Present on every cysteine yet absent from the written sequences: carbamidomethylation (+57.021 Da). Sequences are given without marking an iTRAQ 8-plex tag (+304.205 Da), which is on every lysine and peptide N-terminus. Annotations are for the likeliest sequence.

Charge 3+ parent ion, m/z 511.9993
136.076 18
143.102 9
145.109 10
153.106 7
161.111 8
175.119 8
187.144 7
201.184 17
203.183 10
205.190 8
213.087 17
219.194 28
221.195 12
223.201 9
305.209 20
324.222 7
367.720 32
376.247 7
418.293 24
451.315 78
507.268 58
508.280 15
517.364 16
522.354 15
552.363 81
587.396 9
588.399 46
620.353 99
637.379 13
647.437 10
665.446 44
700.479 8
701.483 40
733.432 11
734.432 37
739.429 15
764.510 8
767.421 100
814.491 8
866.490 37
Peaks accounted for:
* 451.315 = y1 +K
* 522.354 = y2 +A
* 637.379 = y3 +D
* 734.432 = y4 +P
* 367.720 = y4++
* 418.293 = b1 +I
* 517.364 = b2 +V
* 588.399 = b3 +A
* 701.483 = b4 +L
* 620.353 = y3-NH3
* 305.209 = cleaved tag
Candidates:
#1 IVALVPDAK	99%
Mass error: +0.6 ppm
Bond coverage: 8 of 8
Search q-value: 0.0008
Protein: Uncharacterized protein (PTTT1_LOCUS22169, A0A8J9X2B5)
Residues: 113-121
Organism: Phaeodactylum tricornutum
Stretches of unproven order: none

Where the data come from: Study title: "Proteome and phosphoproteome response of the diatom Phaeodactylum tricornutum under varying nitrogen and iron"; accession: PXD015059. The biological source of the sample is Phaeodactylum tricornutum. Sample details: material: cells. Protease used: trypsin. The mass spectrometer used for acquisition was LTQ Orbitrap Velos.